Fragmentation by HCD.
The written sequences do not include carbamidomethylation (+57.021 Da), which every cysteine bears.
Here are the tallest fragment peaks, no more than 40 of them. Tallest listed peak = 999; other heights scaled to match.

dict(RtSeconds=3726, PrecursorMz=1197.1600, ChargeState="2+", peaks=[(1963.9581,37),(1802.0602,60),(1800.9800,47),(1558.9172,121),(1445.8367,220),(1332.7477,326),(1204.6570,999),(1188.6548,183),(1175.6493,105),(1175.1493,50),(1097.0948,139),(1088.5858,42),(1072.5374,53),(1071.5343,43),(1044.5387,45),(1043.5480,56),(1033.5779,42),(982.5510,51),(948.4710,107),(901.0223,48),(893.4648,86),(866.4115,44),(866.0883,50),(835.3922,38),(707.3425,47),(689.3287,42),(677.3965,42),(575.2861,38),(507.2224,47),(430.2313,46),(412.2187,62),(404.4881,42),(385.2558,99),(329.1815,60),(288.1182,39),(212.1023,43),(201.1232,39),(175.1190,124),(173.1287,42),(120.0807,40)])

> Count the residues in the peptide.
20 residues.

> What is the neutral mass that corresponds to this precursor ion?
Applying (m/z − 1.00728) × 2 yields 2392.305 Da.

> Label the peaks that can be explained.
175.1190 is y(1) +R; 677.3965 is y(5); 893.4648 is y(7) +SE; 1204.6570 is y(10) +PTL; 1332.7477 is y(11) +K; 1445.8367 is y(12) +L; 1558.9172 is y(13) +L; 901.0223 is y(15)(2+) +NQ; 982.5510 is y(16)(2+) +Y; 1097.0948 is y(18)(2+) +QT; 201.1232 is b(2) +TV; 329.1815 is b(3) +Q; 430.2313 is b(4) +T; 707.3425 is b(6) +YN; 835.3922 is b(7) +Q; 948.4710 is b(8) +L; 1088.5858 is y(18)-NH3(2+); 412.2187 is b(4)-H2O; 575.2861 is b(5)-H2O; 689.3287 is b(6)-H2O; 1043.5480 is b(9)-H2O; 1044.5387 is b(9)-NH3; 173.1287 is a(2); 1188.6548 is parent-NH3(2+); 507.2224 is QTYN internal; 120.0807 is F immonium

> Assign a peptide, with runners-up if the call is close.
  TVQTYNQLLKPTLSEIELFR | 99%

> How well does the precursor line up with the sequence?
The theoretical value, m/z 1197.1574, yields a relative error of +2.2 ppm.